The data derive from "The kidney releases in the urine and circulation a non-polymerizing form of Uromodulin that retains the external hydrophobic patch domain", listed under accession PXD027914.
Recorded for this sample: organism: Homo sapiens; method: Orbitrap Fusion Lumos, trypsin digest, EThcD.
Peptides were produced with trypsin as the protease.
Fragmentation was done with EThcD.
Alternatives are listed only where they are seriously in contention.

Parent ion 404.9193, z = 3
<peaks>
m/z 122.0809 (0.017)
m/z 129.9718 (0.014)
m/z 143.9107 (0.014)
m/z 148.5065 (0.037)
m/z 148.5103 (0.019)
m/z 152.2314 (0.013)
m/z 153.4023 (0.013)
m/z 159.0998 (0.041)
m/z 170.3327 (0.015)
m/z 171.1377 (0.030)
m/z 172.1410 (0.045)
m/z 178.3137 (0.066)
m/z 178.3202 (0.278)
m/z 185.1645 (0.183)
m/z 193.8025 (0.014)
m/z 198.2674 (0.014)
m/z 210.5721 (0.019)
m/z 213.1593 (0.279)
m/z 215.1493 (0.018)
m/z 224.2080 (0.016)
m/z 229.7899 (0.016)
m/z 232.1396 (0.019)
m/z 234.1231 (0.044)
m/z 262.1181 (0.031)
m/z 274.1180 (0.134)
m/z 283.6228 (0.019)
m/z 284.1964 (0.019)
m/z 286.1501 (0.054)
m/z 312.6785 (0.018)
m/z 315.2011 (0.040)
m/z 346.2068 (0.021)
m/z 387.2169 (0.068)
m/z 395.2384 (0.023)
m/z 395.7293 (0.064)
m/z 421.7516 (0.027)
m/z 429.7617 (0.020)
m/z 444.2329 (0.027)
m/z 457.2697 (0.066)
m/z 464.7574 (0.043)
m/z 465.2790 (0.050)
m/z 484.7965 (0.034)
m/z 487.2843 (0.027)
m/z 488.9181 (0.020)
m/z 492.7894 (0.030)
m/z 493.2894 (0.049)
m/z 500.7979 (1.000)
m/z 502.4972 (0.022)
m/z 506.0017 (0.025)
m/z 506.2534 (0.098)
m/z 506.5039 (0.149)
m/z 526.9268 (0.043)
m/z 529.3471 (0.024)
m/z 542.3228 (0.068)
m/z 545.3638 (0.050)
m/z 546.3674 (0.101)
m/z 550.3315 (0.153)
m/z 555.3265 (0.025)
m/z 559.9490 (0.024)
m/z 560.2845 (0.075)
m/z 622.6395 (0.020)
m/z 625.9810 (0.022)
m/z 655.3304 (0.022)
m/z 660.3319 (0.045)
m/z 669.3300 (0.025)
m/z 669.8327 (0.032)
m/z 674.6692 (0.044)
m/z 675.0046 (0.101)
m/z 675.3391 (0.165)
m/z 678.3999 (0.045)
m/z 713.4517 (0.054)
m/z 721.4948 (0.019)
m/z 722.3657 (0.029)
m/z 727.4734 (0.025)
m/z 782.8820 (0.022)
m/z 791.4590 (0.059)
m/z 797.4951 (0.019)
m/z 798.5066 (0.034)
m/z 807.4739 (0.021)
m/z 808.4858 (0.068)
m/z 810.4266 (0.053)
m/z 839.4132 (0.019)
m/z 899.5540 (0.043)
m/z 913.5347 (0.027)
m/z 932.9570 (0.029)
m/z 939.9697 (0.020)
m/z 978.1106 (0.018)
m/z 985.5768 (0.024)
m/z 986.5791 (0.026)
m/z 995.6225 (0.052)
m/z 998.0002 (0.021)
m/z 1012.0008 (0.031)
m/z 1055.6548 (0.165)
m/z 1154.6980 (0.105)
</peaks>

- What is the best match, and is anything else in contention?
  IVAAELLATRR 99%

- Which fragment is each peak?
  m/z 429.7617: y7(2+)
m/z 465.2790: y8(2+)
m/z 500.7979: y9(2+)
m/z 550.3315: y10(2+)
m/z 159.0998: z1
m/z 315.2011: z2
m/z 487.2843: z4
m/z 713.4517: z6
m/z 421.7516: z7(2+)
m/z 913.5347: z8
m/z 457.2697: z8(2+)
m/z 492.7894: z9(2+)
m/z 542.3228: z10(2+)
m/z 213.1593: b2
m/z 284.1964: b3
m/z 727.4734: c7
m/z 798.5066: c8
m/z 899.5540: c9
m/z 1055.6548: c10
m/z 985.5768: z9+H
m/z 797.4951: c8-H
m/z 185.1645: a2
m/z 986.5791: z9+H 13C

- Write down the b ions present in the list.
  b2 and b3.

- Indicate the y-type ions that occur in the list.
  y7, y8, y9 and y10.

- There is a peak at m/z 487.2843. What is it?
  Assignment for m/z 487.2843: z4, i.e. the last 4 residues (ATRR), charge 1+.